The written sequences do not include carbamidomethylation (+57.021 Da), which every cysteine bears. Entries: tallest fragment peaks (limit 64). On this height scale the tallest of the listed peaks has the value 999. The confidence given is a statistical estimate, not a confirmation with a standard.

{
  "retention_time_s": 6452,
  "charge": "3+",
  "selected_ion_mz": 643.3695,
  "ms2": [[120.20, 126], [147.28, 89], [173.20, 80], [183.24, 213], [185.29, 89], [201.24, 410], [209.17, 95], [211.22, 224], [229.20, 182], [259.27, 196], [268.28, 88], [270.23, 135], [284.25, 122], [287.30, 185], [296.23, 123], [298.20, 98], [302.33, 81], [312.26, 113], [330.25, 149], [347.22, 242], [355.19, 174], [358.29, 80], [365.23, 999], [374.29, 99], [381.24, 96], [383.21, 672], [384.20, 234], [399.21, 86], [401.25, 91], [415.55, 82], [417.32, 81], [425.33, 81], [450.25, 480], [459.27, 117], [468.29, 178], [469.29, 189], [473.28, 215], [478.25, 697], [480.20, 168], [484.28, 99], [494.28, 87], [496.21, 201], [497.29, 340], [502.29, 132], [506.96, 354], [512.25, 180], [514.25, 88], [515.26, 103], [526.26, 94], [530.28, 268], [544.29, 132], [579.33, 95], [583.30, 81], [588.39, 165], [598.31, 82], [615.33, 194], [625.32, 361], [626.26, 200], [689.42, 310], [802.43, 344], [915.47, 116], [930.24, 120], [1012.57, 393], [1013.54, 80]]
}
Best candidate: DITATVDSIPLITGSILAK, 0.99
Molecular formula: C86H150N20O29
Error: -0.6 ppm
Matched intensity: 31%
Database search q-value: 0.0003
Precursor neutral mass: 1927.087 Da
Order not fixed by the main ion series: D1-I2, V6-I9, G14-A18
Peak labels: y1 (147.28), y6 (588.39), y7 (689.42), y8 (802.43), y9 (915.47), y10 (1012.57), y10++ (506.96), b2 (229.20), b3 (330.25), b4 (401.25), b5 (502.29), y5-NH3 (514.25), b4-H2O (383.21), b5-H2O (484.28), b6-H2O (583.30), a2 or b4++ (201.24), b4-H2O isotope (384.20)

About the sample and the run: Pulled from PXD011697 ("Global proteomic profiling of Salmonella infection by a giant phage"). Species of origin: Salmonella phage SPN3US. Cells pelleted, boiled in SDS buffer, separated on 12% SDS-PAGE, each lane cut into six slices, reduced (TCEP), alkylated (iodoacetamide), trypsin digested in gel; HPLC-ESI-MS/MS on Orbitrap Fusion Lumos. Experimental condition: material: cells; medium: M9CA medium with glucose. Enzyme used for proteolysis: trypsin. The mass spectrometer was Orbitrap Fusion Lumos. MS2 resolution: low (0.5 m/z tolerance).